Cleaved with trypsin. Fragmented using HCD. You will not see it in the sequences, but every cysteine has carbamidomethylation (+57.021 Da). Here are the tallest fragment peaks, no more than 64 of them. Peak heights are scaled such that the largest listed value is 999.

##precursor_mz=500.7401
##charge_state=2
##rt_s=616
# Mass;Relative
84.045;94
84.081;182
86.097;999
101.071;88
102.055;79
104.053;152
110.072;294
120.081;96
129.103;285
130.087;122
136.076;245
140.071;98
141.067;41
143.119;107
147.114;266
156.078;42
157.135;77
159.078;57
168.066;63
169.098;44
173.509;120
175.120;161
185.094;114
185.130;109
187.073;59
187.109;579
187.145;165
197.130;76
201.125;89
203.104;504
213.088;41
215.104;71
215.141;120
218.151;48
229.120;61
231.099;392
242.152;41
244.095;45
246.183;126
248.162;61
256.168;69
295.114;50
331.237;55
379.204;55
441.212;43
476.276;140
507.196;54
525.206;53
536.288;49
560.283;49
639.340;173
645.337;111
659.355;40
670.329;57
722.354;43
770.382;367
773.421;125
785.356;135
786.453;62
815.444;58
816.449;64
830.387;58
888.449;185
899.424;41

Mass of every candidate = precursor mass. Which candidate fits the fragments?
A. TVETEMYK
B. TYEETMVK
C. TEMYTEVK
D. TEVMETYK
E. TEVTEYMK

The answer is TEMYTEVK, option C. Matched b and y ions stand at 4 for A, 3 for B, 8 for C, 4 for D and 5 for E.

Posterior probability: 0.99
Ion assignments:
* 203.104 = a2+
* 231.099 = b2+
* 770.382 = y6+
* 129.103 = y1-H2O+
* 147.114 = y1+
* 136.076 = Imm-Y
* 84.081 = Imm-K-NH3
* 639.340 = y5+
* 104.053 = Imm-M
* 476.276 = y4+
* 246.183 = y2+
* 130.087 = y1-NH3+
* 84.045 = Imm-E-H2O
* 102.055 = Imm-E
* 507.196 = b4-H2O+
* 525.206 = b4+
* 441.212 = y7-H2O++
* 899.424 = y7+
* 213.088 = b2-H2O+